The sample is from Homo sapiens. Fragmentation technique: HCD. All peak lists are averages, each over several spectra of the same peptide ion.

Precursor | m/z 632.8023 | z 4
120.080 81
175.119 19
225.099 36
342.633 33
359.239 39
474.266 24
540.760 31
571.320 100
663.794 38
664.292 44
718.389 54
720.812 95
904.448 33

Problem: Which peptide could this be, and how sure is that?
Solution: HSLEAIYHEMDNIAADFPDLAR
Match confidence: 99%

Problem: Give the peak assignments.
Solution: 571.320 -> y5+ | 720.812 -> b12++ | 120.080 -> Imm-F | 718.389 -> y6+ | 664.292 -> b11++ isotope | 359.239 -> y3+ | 663.794 -> b11++ | 225.099 -> b2+ | 904.448 -> y8+ | 540.760 -> b9++ | 474.266 -> y4+ | 175.119 -> y1+

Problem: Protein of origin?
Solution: Carboxypeptidase A4 (CPA4, Q9UI42), residues 124 to 145.

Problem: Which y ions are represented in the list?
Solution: y1, y3, y4, y5, y6 and y8.

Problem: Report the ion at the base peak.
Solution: The signal at m/z 571.320 corresponds to y5+, namely the last 5 residues (PDLAR), charge 1+.

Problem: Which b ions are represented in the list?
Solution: b2, b9, b11 and b12.